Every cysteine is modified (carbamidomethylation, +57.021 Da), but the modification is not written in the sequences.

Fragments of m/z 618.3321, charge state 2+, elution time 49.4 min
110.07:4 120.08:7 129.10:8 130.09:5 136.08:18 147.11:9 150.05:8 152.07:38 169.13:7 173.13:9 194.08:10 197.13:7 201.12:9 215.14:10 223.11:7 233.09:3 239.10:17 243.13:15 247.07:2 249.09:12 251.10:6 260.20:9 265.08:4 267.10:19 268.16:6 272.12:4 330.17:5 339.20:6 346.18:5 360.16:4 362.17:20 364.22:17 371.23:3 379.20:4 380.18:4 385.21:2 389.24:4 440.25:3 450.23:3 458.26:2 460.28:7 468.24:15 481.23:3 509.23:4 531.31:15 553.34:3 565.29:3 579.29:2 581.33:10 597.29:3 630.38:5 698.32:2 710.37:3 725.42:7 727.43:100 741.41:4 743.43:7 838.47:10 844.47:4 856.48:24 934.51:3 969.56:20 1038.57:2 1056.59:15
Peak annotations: nothing assigned
Call: not identified

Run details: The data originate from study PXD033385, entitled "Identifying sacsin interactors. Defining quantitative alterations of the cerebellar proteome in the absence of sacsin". Organisms in this study: Homo sapiens and Mus musculus. Sample details: strain: C57BL/6; material: cerebellum; genotype: wild type; extract: whole tissue lysate (8 M urea); method: Orbitrap Exploris 480. Proteins were digested with trypsin. Fragmentation was done with HCD.